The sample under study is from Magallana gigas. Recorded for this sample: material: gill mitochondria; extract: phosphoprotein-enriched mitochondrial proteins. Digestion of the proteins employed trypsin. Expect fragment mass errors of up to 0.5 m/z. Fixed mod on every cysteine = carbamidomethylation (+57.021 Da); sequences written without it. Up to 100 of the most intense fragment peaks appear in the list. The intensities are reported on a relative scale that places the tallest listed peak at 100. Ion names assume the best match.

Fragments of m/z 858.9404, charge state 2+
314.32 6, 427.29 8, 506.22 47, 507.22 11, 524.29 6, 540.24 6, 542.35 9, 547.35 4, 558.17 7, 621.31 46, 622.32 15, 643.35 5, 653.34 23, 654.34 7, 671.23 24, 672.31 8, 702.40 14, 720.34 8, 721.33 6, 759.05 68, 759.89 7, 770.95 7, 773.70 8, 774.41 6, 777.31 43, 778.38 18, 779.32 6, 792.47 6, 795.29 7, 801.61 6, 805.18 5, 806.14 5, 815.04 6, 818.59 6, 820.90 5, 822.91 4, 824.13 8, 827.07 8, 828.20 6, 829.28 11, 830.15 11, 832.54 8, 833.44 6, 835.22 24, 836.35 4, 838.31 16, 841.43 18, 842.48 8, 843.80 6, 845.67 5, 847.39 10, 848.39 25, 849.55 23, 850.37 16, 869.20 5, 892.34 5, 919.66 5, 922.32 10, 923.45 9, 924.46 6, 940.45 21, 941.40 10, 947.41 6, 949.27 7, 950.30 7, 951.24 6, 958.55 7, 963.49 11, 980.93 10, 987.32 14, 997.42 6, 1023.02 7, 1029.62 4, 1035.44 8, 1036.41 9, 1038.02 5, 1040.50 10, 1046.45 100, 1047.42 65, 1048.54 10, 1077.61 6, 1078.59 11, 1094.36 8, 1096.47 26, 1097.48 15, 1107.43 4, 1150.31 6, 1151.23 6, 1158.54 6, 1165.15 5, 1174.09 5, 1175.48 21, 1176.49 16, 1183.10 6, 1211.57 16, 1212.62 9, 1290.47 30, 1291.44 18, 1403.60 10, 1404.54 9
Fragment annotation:
506.22: y4
621.31: y5
720.34: y6
777.31: y7
848.39: y8
1046.45: y10
1175.48: y11
1290.47: y12
1403.60: y13
702.40: y13²⁺
759.05: y14²⁺
427.29: b4
542.35: b5
671.23: b6
940.45: b9
997.42: b10
1096.47: b11
1211.57: b12
1158.54: y11-NH3
524.29: b5-H2O
653.34: b6-H2O
922.32: b9-H2O
1078.59: b11-H2O
643.35: a6
841.43: a8
507.22: y4 13C
622.32: y5 13C
654.34: b6-H2O 13C
672.31: b6 13C
778.38: y7 13C
941.40: b9 13C
1047.42: y10 13C
1097.48: b11 13C
1176.49: y11 13C
1212.62: b12 13C
1291.44: y12 13C
1404.54: y13 13C
Call: TVILDEPTAGVDPYAR, probability 0.99
PTMs: none | Calculated monoisotopic mass: 1715.8730 Da | Precursor error: -3.9 ppm | Intensity explained: 62% | Bond coverage: 10 of 15 | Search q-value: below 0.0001 | Order taken from the database: T1-V2, P7-T8, P13-R16